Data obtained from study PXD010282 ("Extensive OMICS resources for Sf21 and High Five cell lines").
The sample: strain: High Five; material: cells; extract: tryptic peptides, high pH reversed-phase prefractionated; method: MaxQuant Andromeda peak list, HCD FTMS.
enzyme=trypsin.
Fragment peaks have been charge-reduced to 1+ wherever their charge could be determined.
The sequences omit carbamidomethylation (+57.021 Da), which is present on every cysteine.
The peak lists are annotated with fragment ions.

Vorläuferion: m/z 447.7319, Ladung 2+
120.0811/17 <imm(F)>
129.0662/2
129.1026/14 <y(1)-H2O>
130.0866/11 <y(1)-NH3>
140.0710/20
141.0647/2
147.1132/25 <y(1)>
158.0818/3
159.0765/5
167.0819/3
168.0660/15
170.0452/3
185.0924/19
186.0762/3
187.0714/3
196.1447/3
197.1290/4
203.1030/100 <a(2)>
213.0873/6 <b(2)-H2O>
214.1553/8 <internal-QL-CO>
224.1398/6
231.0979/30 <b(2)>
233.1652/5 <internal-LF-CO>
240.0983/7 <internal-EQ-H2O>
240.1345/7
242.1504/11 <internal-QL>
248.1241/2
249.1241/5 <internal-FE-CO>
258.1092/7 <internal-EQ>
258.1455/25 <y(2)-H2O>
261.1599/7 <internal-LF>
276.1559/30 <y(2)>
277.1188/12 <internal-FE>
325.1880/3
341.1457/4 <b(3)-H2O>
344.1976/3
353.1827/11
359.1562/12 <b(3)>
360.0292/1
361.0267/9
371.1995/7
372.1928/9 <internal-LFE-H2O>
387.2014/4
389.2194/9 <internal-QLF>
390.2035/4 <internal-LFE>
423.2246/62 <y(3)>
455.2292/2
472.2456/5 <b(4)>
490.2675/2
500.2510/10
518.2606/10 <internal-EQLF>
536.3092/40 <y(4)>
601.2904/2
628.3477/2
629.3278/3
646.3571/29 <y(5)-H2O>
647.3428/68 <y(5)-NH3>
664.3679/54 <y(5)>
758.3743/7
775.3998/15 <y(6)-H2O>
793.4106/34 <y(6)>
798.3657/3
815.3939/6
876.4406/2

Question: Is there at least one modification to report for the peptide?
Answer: No, there is none to report.

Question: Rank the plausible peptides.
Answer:
  TEQLFEK 0.99